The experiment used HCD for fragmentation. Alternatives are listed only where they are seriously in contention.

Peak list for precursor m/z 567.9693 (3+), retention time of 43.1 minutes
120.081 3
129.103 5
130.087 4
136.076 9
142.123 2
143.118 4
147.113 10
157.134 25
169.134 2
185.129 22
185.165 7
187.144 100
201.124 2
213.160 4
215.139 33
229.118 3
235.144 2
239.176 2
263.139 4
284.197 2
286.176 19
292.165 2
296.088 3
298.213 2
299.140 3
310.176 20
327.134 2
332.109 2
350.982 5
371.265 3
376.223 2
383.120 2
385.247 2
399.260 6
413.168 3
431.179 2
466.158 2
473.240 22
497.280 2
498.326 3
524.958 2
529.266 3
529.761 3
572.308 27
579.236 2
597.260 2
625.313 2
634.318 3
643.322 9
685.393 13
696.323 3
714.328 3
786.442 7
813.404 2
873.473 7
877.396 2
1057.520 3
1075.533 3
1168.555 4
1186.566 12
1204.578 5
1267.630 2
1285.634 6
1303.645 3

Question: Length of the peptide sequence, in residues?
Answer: Number of residues: 15.

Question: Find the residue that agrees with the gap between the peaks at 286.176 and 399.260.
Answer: That is a gap of 113.084, so it matches leucine or isoleucine (L/I) (residue mass 113.084).

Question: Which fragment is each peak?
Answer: y1 +K (147.113), y2 +Y (310.176), y3 +Y (473.240), y4 +V (572.308), y5 +I (685.393), y6 +T (786.442), y7 +S (873.473), y9 +SD (1075.533), y10 +E (1204.578), y11 +V (1303.645), b2 +TL (215.139), b3 +A (286.176), b4 +I (399.260), b5 +V (498.326), y1-H2O (129.103), y1-NH3 (130.087), y2-H2O (292.165), y9-H2O (1057.520), y9-H2O 2+ (529.266), y9-NH3 2+ (529.761), y10-H2O (1186.566), y11-H2O (1285.634), y11-H2O 2+ (643.322), a2 (187.144), a4 (371.265), int LA-CO (157.134), int LA (185.129), int IV-CO (185.165), int VE-CO (201.124), int IV (213.160), int VE (229.118), int VY-CO (235.144), int VY (263.139), int AIV (284.197), int LAI (298.213), int YY-CO (299.140), int YY (327.134), int ESD (332.109), int IVY (376.223), int VESD (431.179), imm Y (136.076)

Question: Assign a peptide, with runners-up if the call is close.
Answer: TLAIVESDSTIVYYK (confident)

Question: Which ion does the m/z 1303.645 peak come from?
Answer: Identity of m/z 1303.645: y11 - the last 11 residues (VESDSTIVYYK), charge 1+.

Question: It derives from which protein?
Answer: tRNA-splicing endonuclease subunit Sen15 (TSEN15, Q8WW01), residues 140 to 154.

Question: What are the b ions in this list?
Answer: b2, b3, b4 and b5.

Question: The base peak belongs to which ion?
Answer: m/z 187.144: a2, the first 2 residues (TL), charge 1+, minus CO.